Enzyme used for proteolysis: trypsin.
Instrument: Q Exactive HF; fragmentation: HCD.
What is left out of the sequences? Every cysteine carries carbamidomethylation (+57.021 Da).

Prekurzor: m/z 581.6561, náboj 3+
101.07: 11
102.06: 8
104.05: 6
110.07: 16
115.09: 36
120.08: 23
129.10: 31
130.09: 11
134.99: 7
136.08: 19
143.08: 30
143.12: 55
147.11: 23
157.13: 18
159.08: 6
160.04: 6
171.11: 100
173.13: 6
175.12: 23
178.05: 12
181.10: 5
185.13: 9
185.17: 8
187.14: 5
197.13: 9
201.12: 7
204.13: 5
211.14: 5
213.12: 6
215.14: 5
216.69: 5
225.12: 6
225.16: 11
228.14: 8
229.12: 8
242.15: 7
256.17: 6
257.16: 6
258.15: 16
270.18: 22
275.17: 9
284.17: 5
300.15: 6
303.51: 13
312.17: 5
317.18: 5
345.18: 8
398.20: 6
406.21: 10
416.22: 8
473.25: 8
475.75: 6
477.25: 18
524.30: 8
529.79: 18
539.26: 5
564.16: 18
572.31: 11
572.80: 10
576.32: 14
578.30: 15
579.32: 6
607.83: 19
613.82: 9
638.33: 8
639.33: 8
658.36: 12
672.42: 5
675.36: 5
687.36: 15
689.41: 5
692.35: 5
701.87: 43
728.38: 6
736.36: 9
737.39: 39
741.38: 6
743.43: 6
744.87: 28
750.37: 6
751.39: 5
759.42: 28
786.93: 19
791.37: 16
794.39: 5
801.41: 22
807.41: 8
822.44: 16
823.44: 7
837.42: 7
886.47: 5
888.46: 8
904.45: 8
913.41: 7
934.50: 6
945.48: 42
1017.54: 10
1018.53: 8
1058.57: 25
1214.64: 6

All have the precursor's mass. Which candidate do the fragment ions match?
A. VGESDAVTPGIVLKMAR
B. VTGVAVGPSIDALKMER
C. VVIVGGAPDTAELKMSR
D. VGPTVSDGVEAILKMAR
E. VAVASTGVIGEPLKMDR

VAVASTGVIGEPLKMDR, option E. Count of matched b and y ions: 3 for A, 5 for B, 3 for C, 2 for D and 16 for E.

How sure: 0.99
Peak identities:
b2 171.11
a2 143.12
y13++ 701.87
y8 945.48
y14++ 737.39
y6 759.42
y9 1058.57
y1 175.12
b3 270.18
y15++ 786.93
y11++ 607.83
y9++ 529.79
int VAS 258.15
y16++ 822.44
y12++ 658.36
immonium E 102.06
y8++ 473.25
int STGV 345.18
y7 888.46
int AVA 242.15
immonium M 104.05
y10++ 579.32
int IGE 300.15
y14-H2O++ 728.38